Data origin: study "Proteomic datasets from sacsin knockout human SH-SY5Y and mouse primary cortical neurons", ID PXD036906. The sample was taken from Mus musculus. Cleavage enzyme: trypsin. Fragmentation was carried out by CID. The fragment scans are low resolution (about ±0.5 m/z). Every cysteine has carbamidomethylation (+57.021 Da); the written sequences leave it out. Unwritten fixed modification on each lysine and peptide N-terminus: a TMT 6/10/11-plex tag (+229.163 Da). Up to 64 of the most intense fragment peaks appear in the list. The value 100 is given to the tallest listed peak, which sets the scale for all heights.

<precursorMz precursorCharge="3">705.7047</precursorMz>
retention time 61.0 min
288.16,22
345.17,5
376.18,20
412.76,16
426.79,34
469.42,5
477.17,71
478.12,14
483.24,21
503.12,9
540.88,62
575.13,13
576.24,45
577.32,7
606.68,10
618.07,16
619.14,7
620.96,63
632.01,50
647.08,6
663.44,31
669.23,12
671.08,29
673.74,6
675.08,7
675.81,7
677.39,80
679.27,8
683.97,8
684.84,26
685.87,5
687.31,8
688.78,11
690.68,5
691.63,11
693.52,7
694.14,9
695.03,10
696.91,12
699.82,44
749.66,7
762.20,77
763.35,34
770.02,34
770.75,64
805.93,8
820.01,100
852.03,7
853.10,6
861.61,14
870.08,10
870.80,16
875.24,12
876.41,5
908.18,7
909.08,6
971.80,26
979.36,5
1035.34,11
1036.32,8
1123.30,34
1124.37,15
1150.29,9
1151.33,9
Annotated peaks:
m/z 376.18: y1 +K
m/z 477.17: y2 +T
m/z 576.24: y3 +V
m/z 762.20: y5 +GE
m/z 1035.34: y7 +CI
m/z 632.01: y9++ +LD
m/z 345.17: b1 +D
m/z 618.07: b3 +LC
m/z 426.79: b5++ +PH
m/z 483.24: b6++ +L
m/z 540.88: b7++ +D
m/z 620.96: b8++ +C
m/z 677.39: b9++ +I
m/z 770.75: b11++ +GE
m/z 820.01: b12++ +V
m/z 870.80: b13++ +T
m/z 687.31: y4-H2O
m/z 696.91: b10-H2O++
m/z 699.82: parent-H2O+++
m/z 478.12: y2 iso1
m/z 577.32: y3 iso1
m/z 619.14: b3 iso1
m/z 763.35: y5 iso1
m/z 1036.32: y7 iso1
Possible peptides:
* DLCPHLDCIGEVTK (confidence 99%)
Chemical formula: C85[13C]8H153N21[15N]2O28S2 | Calculated mass: 2114.0906 Da | Precursor error: +0.8 ppm | Cleavages seen: 10 of 13 | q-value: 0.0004 | Precursor neutral mass: 2114.092 Da